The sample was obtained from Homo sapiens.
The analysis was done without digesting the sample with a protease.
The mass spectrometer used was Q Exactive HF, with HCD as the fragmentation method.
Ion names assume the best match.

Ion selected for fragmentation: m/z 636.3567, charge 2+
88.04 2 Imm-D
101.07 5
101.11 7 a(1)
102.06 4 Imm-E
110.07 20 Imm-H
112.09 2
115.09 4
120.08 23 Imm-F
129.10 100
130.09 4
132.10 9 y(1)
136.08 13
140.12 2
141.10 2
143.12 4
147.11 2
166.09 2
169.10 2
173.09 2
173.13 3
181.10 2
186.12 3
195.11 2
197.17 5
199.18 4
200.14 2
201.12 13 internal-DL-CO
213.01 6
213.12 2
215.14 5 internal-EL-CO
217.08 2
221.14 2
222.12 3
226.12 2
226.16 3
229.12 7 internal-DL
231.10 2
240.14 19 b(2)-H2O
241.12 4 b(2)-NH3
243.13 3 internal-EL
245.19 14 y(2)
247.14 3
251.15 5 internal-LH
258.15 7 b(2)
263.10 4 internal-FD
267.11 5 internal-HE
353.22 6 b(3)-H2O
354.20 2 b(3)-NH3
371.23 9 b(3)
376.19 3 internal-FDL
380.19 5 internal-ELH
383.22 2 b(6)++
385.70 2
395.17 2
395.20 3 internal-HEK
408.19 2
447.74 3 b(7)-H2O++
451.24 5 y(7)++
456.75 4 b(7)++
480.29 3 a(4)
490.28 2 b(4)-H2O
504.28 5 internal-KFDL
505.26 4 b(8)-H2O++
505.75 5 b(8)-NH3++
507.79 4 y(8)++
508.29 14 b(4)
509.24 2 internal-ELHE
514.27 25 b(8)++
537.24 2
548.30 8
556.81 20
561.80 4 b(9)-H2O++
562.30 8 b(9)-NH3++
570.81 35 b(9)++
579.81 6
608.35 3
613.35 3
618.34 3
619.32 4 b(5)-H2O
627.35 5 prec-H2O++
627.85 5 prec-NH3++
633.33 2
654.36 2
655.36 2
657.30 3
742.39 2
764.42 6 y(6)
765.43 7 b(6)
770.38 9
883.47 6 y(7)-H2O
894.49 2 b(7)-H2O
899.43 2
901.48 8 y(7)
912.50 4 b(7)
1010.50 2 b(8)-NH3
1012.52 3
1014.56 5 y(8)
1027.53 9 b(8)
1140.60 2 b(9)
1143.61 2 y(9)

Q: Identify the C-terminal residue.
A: The residue is leucine or isoleucine (L/I).

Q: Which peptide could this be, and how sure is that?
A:
- KELHEKFDLL 0.99

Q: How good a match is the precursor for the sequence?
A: Expected m/z 636.3533; deviation +5.3 ppm.

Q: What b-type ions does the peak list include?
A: b2, b3, b4, b6, b7, b8 and b9.

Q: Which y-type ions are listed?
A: y1, y2, y6, y7, y8 and y9.

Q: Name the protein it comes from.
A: Septin-11 (SEPTIN11, Q9NVA2), residues 361 to 370.